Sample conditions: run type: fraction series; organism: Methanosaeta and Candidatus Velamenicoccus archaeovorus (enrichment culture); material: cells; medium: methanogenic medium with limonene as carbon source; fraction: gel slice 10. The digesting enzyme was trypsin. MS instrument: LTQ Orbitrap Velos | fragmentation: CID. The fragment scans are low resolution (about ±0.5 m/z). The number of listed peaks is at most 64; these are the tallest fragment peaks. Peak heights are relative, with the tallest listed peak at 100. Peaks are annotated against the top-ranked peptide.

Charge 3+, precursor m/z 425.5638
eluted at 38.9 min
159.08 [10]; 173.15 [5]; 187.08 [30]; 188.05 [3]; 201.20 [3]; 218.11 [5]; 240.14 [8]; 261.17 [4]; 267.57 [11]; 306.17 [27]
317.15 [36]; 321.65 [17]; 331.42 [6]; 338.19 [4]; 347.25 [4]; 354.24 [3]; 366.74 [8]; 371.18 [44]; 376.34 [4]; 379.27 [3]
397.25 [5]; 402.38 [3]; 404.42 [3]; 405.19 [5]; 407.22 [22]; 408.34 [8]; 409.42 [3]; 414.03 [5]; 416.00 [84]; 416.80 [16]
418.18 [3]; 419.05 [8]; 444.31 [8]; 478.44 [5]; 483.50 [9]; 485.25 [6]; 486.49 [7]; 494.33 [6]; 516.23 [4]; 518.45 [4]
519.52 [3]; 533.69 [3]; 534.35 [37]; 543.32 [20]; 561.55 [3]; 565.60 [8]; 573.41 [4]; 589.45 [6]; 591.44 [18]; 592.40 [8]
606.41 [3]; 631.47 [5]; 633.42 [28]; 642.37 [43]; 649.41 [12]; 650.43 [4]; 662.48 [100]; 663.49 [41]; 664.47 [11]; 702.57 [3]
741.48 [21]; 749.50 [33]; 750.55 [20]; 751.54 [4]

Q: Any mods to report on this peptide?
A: No, nothing to report.

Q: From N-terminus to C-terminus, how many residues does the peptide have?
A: 11 amino acid residues.

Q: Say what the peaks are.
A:
| m/z | ion |
|---|---|
| 306.17 | y(2) |
| 317.15 | y(5)^2+ |
| 321.65 | b(6)^2+ |
| 366.74 | y(6)^2+ |
| 371.18 | b(7)^2+ |
| 416.00 | y(7)^2+ |
| 444.31 | b(4) |
| 534.35 | y(4) |
| 543.32 | b(5) |
| 633.42 | y(5) |
| 642.37 | b(6) |
| 741.48 | b(7) |

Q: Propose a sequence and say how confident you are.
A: KAEDVVVLDMR
Confidence in the match: near certain

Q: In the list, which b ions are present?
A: b4, b5, b6 and b7.